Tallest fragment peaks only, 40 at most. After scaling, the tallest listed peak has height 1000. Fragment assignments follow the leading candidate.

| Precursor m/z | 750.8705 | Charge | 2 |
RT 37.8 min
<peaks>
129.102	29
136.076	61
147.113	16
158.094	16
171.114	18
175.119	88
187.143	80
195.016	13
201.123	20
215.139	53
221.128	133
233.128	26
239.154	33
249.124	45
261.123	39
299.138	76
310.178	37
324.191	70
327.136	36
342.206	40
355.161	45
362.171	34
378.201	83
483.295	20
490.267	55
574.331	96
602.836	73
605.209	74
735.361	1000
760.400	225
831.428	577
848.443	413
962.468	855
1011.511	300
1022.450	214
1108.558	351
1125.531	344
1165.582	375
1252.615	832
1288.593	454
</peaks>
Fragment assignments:
  136.08 Imm-Y
  158.09 y1-NH3
  171.11 internal IG
  175.12 y1
  201.12 internal LS
  221.13 a2
  233.13 internal PY-CO
  249.12 b2
  261.12 internal PY
  490.27 y4
  735.36 y7
  831.43 y8-NH3
  848.44 y8
  1011.51 y9
  1108.56 y10
  1165.58 y11
  1252.62 y12
Proposed sequence: TFSGPYIGSTLSDR
Posterior probability: 0.99
Calculated monoisotopic mass: 1499.7256 Da | Protein's organism: Chlamydomonas reinhardtii
Likely interfering peptide: TIYYMAADSVAAAR, 2+, precursor 751.87. Ions: b2 215.14, b3 378.20, y6 574.33, y10 962.47, y11 1125.53, y12 1288.59

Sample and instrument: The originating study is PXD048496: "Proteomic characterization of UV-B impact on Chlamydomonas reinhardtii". This one is from Chlamydomonas reinhardtii. Sample details: material: cells, membrane-enriched pellet; treatment: UV-B; time: 16 h; medium: High Salt Medium. Proteins were cut into peptides with trypsin. Instrument used: Q Exactive HF.